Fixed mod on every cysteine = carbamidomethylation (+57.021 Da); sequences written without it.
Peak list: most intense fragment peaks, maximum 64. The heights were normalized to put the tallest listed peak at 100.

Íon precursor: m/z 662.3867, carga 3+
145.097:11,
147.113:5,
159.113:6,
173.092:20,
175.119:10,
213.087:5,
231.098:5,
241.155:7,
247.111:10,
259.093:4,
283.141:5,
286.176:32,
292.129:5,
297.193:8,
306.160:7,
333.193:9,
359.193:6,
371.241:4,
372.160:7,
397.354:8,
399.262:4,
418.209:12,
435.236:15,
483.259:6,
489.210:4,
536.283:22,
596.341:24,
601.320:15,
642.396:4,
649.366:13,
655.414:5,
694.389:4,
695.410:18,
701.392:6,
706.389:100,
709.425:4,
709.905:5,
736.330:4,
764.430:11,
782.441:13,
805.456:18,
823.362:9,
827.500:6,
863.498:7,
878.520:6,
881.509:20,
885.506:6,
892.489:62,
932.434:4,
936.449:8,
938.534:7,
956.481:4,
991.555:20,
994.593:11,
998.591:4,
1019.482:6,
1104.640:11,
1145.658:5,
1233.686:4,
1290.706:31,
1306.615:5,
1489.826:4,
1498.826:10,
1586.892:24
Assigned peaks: 706.389 y6 | 892.489 y8 | 286.176 b3 | 1290.706 y12 | 1586.892 y15 | 596.341 int PAKGEI | 536.283 y4 | 991.555 y9 | 173.092 b2 | 881.509 b9 | 805.456 y7 | 435.236 y3 | 649.366 y5 | 418.209 y3-17 | 145.097 a2 | 994.593 b10 | 1104.640 y10 | 175.119 y1 | 297.193 int PAK | 863.498 b9-18 | 701.392 y13-17^2 | 483.259 int PAKGE | 709.905 y13^2 | 399.262 b4 | 1489.826 y14 | 1233.686 y11
Likeliest peptide: TAIIPAKGEIVSVGITPYR
How sure: almost certain
PTMs: none
Formula: C91H153N23O26
Theoretical neutral mass: 1984.1357 Da
Share of listed intensity explained: 67%
Protein match: PQQ-binding-like beta-propeller repeat protein (FUT82_05460, A0A0B7GUK1)
Stretches of unproven order: T1-A2, P17-Y18

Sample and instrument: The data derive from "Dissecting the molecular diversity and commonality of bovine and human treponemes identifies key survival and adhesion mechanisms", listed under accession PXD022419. The sample: organism: Treponema phagedenis; material: cell pellet. Proteins were cut into peptides with trypsin. Mass spectrometer used: Q Exactive.